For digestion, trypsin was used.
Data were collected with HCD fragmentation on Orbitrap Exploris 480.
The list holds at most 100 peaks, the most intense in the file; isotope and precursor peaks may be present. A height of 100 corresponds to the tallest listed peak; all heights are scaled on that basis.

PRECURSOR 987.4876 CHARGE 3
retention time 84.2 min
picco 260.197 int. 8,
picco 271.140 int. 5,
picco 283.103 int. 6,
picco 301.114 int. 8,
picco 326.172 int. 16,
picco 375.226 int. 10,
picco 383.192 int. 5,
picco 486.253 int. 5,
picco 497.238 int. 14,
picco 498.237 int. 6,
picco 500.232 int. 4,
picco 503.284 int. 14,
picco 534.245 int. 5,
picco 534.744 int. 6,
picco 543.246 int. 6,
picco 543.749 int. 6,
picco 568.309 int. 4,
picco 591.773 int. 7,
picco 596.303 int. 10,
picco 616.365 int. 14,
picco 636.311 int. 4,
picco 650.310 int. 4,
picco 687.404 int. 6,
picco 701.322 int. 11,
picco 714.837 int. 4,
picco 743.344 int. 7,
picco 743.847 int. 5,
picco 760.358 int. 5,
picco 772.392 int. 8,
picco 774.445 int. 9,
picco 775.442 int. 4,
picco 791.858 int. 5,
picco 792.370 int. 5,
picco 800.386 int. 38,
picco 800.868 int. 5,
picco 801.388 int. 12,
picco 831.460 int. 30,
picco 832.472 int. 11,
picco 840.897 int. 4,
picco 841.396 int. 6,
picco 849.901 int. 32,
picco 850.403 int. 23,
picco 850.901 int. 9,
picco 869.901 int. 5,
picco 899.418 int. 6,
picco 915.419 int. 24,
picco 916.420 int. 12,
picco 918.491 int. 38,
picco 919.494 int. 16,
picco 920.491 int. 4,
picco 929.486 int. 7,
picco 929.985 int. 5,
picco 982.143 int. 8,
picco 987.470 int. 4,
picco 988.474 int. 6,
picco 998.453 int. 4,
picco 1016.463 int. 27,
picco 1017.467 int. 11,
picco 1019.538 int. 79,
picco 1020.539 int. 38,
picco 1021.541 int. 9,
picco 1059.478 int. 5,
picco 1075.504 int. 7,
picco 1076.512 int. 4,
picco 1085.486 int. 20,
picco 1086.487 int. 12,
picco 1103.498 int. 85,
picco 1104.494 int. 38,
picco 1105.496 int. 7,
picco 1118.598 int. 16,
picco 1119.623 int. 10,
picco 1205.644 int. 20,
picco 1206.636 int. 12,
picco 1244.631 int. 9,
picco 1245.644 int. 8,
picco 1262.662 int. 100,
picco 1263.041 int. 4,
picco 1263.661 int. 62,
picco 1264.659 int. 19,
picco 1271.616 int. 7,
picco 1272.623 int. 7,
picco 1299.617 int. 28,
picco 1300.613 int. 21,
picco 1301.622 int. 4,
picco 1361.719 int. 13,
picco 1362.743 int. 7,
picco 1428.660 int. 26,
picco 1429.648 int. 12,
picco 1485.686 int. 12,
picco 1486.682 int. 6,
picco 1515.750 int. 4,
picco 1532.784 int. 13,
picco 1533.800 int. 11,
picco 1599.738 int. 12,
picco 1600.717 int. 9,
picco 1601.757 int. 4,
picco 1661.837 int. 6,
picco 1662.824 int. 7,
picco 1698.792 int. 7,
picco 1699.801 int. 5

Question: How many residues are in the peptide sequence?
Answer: A total of 29 residues.

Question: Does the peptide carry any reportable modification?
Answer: Negative.

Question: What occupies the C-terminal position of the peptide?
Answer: K, lysine.

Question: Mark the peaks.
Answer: 260.197 [y2 +LK]; 375.226 [y3 +D]; 503.284 [y4 +Q]; 616.365 [y5 +L]; 687.404 [y6 +A]; 774.445 [y7 +S]; 831.460 [y8 +G]; 918.491 [y9 +S]; 1019.538 [y10 +T]; 1118.598 [y11 +V]; 1205.644 [y12 +S]; 1262.662 [y13 +G]; 1361.719 [y14 +V]; 1532.784 [y16 +GN]; 1661.837 [y17 +E]; 929.486 [y19++ +PV]; 701.322 [b6]; 800.386 [b7 +V]; 915.419 [b8 +D]; 1016.463 [b9 +T]; 1103.498 [b10 +S]; 1299.617 [b12 +PV]; 650.310 [b12++]; 1428.660 [b13 +E]; 714.837 [b13++]; 1485.686 [b14 +G]; 743.344 [b14++]; 1599.738 [b15 +N]; 1698.792 [b16 +V]; 849.901 [b16++]; 486.253 [y4-NH3]; 1244.631 [y13-H2O]; 1515.750 [y16-NH3]; 998.453 [b9-H2O]; 1085.486 [b10-H2O]; 543.246 [b10-H2O++]; 591.773 [b11-H2O++]; 791.858 [b15-NH3++]; 840.897 [b16-H2O++]; 841.396 [b16-NH3++]; 869.901 [b17-NH3++]; 772.392 [a7]; 988.474 [a9]; 1075.504 [a10]; 1271.616 [a12]; 271.140 [int(GNV)]; 283.103 [int(EGN-H2O)]; 301.114 [int(EGN)]; 326.172 [int(PVE)]; 383.192 [int(PVEG)]; 497.238 [int(PVEGN)]; 596.303 [int(PVEGNV)]; 498.237 [int(PVEGN) iso1]; 543.749 [b10-H2O++ iso1]; 743.847 [b14++ iso1]; 775.442 [y7 iso1]; 801.388 [b7 iso1]; 850.403 [b16++ iso1]; 850.901 [b16++ iso2]; 916.420 [b8 iso1]; 919.494 [y9 iso1]; 920.491 [y9 iso2]; 929.985 [y19++ iso1]; 1017.467 [b9 iso1]; 1020.539 [y10 iso1]; 1021.541 [y10 iso2]; 1076.512 [a10 iso1]; 1086.487 [b10-H2O iso1]; 1104.494 [b10 iso1]; 1105.496 [b10 iso2]; 1245.644 [y13-H2O iso1]; 1263.661 [y13 iso1]; 1264.659 [y13 iso2]; 1272.623 [a12 iso1]; 1300.613 [b12 iso1]; 1301.622 [b12 iso2]; 1486.682 [b14 iso1]; 1533.800 [y16 iso1]; 1699.801 [b16 iso1]

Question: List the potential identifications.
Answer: DVRDTNVDTSPVEGNVGSVTSGSALQDLK
Estimated probability: 99%
Runners-up: none close